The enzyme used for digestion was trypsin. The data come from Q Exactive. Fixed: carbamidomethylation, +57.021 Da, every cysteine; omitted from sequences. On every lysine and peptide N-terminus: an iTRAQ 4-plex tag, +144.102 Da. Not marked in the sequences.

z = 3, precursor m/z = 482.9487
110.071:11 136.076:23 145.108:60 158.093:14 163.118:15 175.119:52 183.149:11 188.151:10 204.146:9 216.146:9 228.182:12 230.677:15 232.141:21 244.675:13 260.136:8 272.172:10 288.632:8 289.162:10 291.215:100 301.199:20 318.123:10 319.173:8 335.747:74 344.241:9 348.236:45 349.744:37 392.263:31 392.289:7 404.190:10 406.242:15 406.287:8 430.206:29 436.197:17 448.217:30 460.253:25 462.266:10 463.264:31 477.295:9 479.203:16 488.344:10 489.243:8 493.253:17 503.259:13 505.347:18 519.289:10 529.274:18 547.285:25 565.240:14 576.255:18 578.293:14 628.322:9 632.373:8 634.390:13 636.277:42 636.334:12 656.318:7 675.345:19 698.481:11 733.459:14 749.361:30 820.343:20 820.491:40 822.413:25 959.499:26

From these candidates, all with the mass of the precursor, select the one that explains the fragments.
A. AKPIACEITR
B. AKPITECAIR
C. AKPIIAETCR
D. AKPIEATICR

Option C: AKPIIAETCR.

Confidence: 0.99
Peak labels: 145.108 = cleaved tag | 175.119 = y1 | 636.277 = y5 | 349.744 = b4++ | 749.361 = y6 | 959.499 = y8 | 436.197 = y3 | 158.093 = y1-NH3 | 565.240 = y4 | 244.675 = b2++ | 698.481 = b4 | 318.123 = y2-NH3 | 188.151 = a1 | 488.344 = b2 | 216.146 = b1 | 406.287 = b5++